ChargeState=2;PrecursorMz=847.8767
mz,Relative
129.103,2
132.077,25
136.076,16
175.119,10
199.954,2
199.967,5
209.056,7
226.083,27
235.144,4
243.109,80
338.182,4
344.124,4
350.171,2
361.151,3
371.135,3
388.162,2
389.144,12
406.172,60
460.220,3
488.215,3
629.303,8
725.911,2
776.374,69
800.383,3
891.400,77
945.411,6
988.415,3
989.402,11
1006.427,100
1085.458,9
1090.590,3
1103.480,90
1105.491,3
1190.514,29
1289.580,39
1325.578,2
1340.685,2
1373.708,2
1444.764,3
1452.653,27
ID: NQYVSPN[+0.9840]DFYQYR (99%)
PTMs: deamidation on N7
Calculated monoisotopic mass: 1693.7373 Da
Cleavages seen: 10 of 12
Protein: Uncharacterized protein (FUT82_14265, A0A0B7GWS4)
Protein positions: 282-294
Neutral mass: 1693.739 Da
Residues the ladder does not order: N1-Q2, Y10-Q11
What each peak is: Imm-Y (136.076); y1 (175.119); b2-NH3 (226.083); b2 (243.109); y2 (338.182); int. YVS (350.171); b3-H2O (388.162); b3-NH3 (389.144); b3 (406.172); b4-NH3 (488.215); y4 (629.303); y5 (776.374); y6 (891.400); y7-H2O (988.415); y7-NH3 (989.402); y7 (1006.427); y8 (1103.480); y9 (1190.514); y10 (1289.580); y11 (1452.653)

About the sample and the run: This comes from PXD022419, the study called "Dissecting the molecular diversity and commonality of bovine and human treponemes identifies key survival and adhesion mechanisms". Recorded for this sample: organism: Treponema phagedenis; material: cell pellet. The protease here was trypsin. MS used: Q Exactive.